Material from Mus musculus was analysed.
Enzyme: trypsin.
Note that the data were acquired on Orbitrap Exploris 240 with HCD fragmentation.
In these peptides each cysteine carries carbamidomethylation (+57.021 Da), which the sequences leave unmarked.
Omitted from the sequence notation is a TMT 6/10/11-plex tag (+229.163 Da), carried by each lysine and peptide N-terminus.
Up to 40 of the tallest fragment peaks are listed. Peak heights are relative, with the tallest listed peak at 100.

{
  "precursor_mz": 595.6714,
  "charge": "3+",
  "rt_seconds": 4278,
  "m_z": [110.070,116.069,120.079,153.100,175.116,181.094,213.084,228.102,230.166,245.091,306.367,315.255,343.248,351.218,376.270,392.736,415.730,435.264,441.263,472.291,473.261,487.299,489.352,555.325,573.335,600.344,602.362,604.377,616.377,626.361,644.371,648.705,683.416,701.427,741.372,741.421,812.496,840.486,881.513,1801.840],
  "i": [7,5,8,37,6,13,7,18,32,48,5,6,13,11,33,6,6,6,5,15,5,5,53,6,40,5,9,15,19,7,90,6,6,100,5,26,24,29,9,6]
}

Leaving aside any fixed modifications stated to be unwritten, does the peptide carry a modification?
Yes. Present: deamidation on Q2 and oxidation on M8.

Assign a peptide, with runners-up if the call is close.
LQ(+0.98)TAPVPM(+15.99)PDLK
Confidence: 98%

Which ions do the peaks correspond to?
[(376.27, "y1"), (489.35, "y2"), (604.38, "y3"), (701.43, "y4"), (351.22, "y4^2"), (473.26, "y6^2"), (343.25, "b1"), (472.29, "b2"), (573.34, "b3"), (644.37, "b4"), (741.42, "b5"), (840.49, "b6"), (683.42, "y4-H2O"), (415.73, "y5-H2O^2"), (881.51, "y6-CH4SO"), (441.26, "y6-CH4SO^2"), (555.33, "b3-H2O"), (626.36, "b4-H2O"), (315.26, "a1"), (616.38, "a4"), (812.50, "a6"), (213.08, "internal-PD"), (245.09, "internal-PM(+15.99)"), (230.17, "intact tag")]

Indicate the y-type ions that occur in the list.
y1, y2, y3, y4 and y6.

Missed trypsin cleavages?
None present.